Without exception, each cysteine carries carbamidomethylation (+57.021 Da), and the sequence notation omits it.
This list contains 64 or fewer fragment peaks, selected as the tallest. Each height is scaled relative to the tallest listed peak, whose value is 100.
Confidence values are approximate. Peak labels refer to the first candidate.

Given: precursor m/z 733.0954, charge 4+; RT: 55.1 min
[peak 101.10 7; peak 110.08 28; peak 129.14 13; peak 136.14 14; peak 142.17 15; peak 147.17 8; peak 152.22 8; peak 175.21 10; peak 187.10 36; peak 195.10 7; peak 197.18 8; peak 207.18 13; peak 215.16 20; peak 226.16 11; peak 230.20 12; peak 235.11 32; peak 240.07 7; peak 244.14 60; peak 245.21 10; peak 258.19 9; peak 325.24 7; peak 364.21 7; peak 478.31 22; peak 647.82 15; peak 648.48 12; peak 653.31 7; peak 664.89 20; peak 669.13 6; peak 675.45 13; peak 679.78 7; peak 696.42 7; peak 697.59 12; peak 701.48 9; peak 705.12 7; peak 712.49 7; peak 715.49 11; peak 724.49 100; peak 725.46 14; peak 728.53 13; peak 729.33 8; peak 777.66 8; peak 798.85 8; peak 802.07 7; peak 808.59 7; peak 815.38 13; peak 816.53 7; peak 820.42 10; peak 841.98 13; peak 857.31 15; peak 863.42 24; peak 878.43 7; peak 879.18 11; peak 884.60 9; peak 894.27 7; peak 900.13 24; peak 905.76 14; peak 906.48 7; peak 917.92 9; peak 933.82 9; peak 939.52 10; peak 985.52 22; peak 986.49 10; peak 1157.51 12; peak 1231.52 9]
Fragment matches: 110.08 imm. H, 129.14 y1-H2O+, 136.14 imm. Y, 147.17 y1+, 187.10 a2+, 197.18 b2-H2O+, 215.16 b2+, 226.16 y2-H2O+, 244.14 y2+, 325.24 b3-H2O+, 364.21 y3-NH3+, 478.31 y4+, 647.82 y12++, 697.59 y13++, 777.66 y20+++, 815.38 y7+, 816.53 y7+ iso1, 820.42 y21+++, 863.42 y22+++, 906.48 b15-H2O++, 939.52 y24+++, 985.52 y9+, 986.49 y9+ iso1, 1157.51 y11+
Best candidate: LTQEQM[Oxidation]DNFRQEVHGN[Deamidated]GLSSYPHPK [90%]
Modified residues: oxidation on M6 and deamidation on N16
Precursor error: +2.2 ppm
Intensity explained: 43%
Order not shown by the fragments: M6-E12, G15-N16, G17-L18, S19-Y21, P22-H23

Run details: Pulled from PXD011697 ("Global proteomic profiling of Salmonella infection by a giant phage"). The sample was prepared from Salmonella phage SPN3US. Experimental condition: material: cells; medium: M9CA medium with glucose. The proteins were cleaved with trypsin. The experiment used Orbitrap Fusion Lumos as its mass spectrometer. Fragment tolerance: 0.5 m/z.